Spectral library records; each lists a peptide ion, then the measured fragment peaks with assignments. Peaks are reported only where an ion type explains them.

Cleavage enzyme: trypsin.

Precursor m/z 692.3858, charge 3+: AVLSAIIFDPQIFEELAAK
m/z 120.081 intensité 75 <immonium F>
m/z 129.102 intensité 21 <y_1-H2O>
m/z 143.118 intensité 100 <a_2>
m/z 147.112 intensité 20 <y_1>
m/z 171.113 intensité 74 <b_2>
m/z 201.123 intensité 30 <y_2-NH3>
m/z 218.149 intensité 22 <y_2>
m/z 226.118 intensité 94 <internal PQ>
m/z 272.159 intensité 19 <y_3-NH3>
m/z 277.116 intensité 19 <internal FE>
m/z 284.196 intensité 23 <b_3>
m/z 289.187 intensité 19 <y_3>
m/z 339.202 intensité 28 <internal PQI>
m/z 376.184 intensité 21 <internal IFD>
m/z 402.271 intensité 22 <y_4>
m/z 424.254 intensité 39 <b_5-H2O>
m/z 555.349 intensité 35 <b_6>
m/z 660.358 intensité 25 <y_6>
m/z 807.422 intensité 97 <y_7>
m/z 920.505 intensité 33 <y_8>
m/z 1145.614 intensité 75 <y_10>
Conf.: 0.99

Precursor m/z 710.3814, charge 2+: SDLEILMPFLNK
m/z 102.055 intensité 4 <immonium E>
m/z 104.053 intensité 1 <immonium M>
m/z 120.081 intensité 15 <immonium F>
m/z 129.102 intensité 13 <y_1-H2O>
m/z 130.086 intensité 5 <y_1-NH3>
m/z 147.113 intensité 9 <y_1>
m/z 175.071 intensité 4 <a_2>
m/z 199.180 intensité 5 <internal IL-CO>
m/z 201.123 intensité 8 <internal DL-CO>
m/z 203.066 intensité 17 <b_2>
m/z 215.139 intensité 14 <internal LE-CO>
m/z 217.134 intensité 7 <internal PF-CO>
m/z 225.123 intensité 2 <internal LE-H2O>
m/z 227.175 intensité 4 <internal IL>
m/z 228.134 intensité 4 <internal LN>
m/z 229.118 intensité 6 <internal DL>
m/z 243.133 intensité 35 <internal LE>
m/z 243.146 intensité 2 <y_2-H2O>
m/z 244.127 intensité 5 <y_2-NH3>
m/z 245.128 intensité 18 <internal PF>
m/z 261.155 intensité 22 <y_2>
m/z 288.154 intensité 4 <a_3>
m/z 298.139 intensité 5 <b_3-H2O>
m/z 316.150 intensité 38 <b_3>
m/z 338.207 intensité 3 <internal LEI-H2O>
m/z 356.216 intensité 12 <internal LEI>
m/z 357.214 intensité 3 <y_3-NH3>
m/z 358.160 intensité 8 <internal DLE>
m/z 358.212 intensité 15 <internal ILM>
m/z 374.239 intensité 18 <y_3>
m/z 375.202 intensité 1 <y_6^2>
m/z 376.168 intensité 7 <internal MPF>
m/z 417.198 intensité 11 <a_4>
m/z 427.182 intensité 10 <b_4-H2O>
m/z 445.192 intensité 44 <b_4>
m/z 471.243 intensité 1 <internal DLEI>
m/z 472.254 intensité 9 <internal PFLN>
m/z 487.256 intensité 3 <internal EILM>
m/z 489.252 intensité 7 <internal LMPF>
m/z 521.308 intensité 6 <y_4>
m/z 530.282 intensité 5 <a_5>
m/z 540.265 intensité 7 <b_5-H2O>
m/z 558.275 intensité 19 <b_5>
m/z 600.347 intensité 6 <y_10-H2O^2>
m/z 601.334 intensité 9 <y_5-NH3>
m/z 618.359 intensité 100 <y_5>
m/z 643.363 intensité 1 <a_6>
m/z 653.350 intensité 1 <b_6-H2O>
m/z 671.359 intensité 5 <b_6>
m/z 732.375 intensité 4 <y_6-NH3>
m/z 749.400 intensité 50 <y_6>
m/z 862.483 intensité 46 <y_7>
m/z 975.567 intensité 30 <y_8>
m/z 1086.597 intensité 1 <y_9-H2O>
m/z 1104.611 intensité 14 <y_9>
Conf.: 0.99

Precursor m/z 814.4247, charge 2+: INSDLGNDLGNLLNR
m/z 171.112 intensité 3 <internal LG>
m/z 175.119 intensité 19 <y_1>
m/z 185.055 intensité 2 <internal SD-H2O>
m/z 199.180 intensité 2 <internal LL-CO>
m/z 200.139 intensité 18 <a_2>
m/z 201.123 intensité 6 <internal DL-CO>
m/z 202.082 intensité 20 <internal NS>
m/z 203.066 intensité 2 <internal SD>
m/z 211.108 intensité 8 <b_2-NH3>
m/z 227.175 intensité 2 <internal LL>
m/z 228.134 intensité 40 <b_2>
m/z 229.118 intensité 3 <internal DL>
m/z 272.135 intensité 3 <y_2-NH3>
m/z 289.161 intensité 24 <y_2>
m/z 298.140 intensité 3 <b_3-NH3>
m/z 299.098 intensité 3 <internal NSD-H2O>
m/z 315.165 intensité 9 <b_3>
m/z 316.150 intensité 7 <internal SDL>
m/z 317.109 intensité 21 <internal NSD>
m/z 341.218 intensité 9 <internal NLL>
m/z 400.180 intensité 3 <internal DLGN>
m/z 402.245 intensité 20 <y_3>
m/z 412.181 intensité 11 <b_4-H2O>
m/z 413.165 intensité 12 <b_4-NH3>
m/z 430.192 intensité 32 <b_4>
m/z 515.282 intensité 8 <a_5>
m/z 515.329 intensité 11 <y_4>
m/z 543.278 intensité 2 <b_5>
m/z 629.373 intensité 8 <y_5>
m/z 686.394 intensité 57 <y_6>
m/z 799.477 intensité 42 <y_7>
m/z 805.914 intensité 3 <precursor-NH3^2>
m/z 812.335 intensité 6 <b_8-NH3>
m/z 914.503 intensité 22 <y_8>
m/z 1028.550 intensité 25 <y_9>
m/z 1067.552 intensité 2 <y_10-H2O>
m/z 1068.542 intensité 10 <y_10-NH3>
m/z 1085.570 intensité 100 <y_10>
m/z 1181.629 intensité 2 <y_11-NH3>
m/z 1198.652 intensité 27 <y_11>
m/z 1313.680 intensité 16 <y_12>
m/z 1400.713 intensité 23 <y_13>
Conf.: 0.99

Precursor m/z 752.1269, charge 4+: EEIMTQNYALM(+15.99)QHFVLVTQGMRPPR
m/z 101.071 intensité 10 <immonium Q>
m/z 104.053 intensité 24 <immonium M>
m/z 110.072 intensité 7 <immonium H>
m/z 120.081 intensité 24 <immonium F>
m/z 136.076 intensité 79 <immonium Y>
m/z 173.128 intensité 8 <internal VT-CO>
m/z 175.119 intensité 8 <y_1>
m/z 186.087 intensité 6 <internal QG>
m/z 201.123 intensité 12 <internal VT>
m/z 217.136 intensité 25 <internal IM-CO>
m/z 230.113 intensité 39 <internal TQ>
m/z 231.097 intensité 45 <a_2>
m/z 233.095 intensité 13 <internal MT>
m/z 241.081 intensité 30 <b_2-H2O>
m/z 245.131 intensité 7 <internal IM>
m/z 259.092 intensité 100 <b_2>
m/z 278.113 intensité 7 <internal NY>
m/z 344.158 intensité 26 <internal TQN>
m/z 349.149 intensité 9 <internal NYA>
m/z 354.165 intensité 44 <b_3-H2O>
m/z 372.177 intensité 42 <b_3>
m/z 604.982 intensité 27 <y_15^3>
m/z 627.358 intensité 31 <y_11^2>
m/z 642.674 intensité 21 <y_16^3>
m/z 643.010 intensité 47 <y_16^3 M+1>
m/z 666.356 intensité 36 <y_17^3>
m/z 700.893 intensité 34 <y_12^2>
m/z 701.395 intensité 36 <y_12^2 M+1>
m/z 720.708 intensité 36 <y_18^3>
m/z 758.722 intensité 31 <y_19^3>
m/z 769.423 intensité 52 <y_13^2>
m/z 833.449 intensité 57 <y_14^2>
m/z 874.974 intensité 45 <y_15-CH4SO^2>
m/z 906.967 intensité 39 <y_15^2>
m/z 931.512 intensité 37 <y_16-CH4SO^2>
m/z 963.507 intensité 37 <y_16^2>
m/z 967.031 intensité 49 <y_17-CH4SO^2>
m/z 999.030 intensité 52 <y_17^2>
m/z 1048.564 intensité 13 <y_18-CH4SO^2>
m/z 1080.557 intensité 40 <y_18^2>
m/z 1105.578 intensité 14 <y_19-CH4SO^2>
m/z 1137.579 intensité 33 <y_19^2>
Conf.: 0.99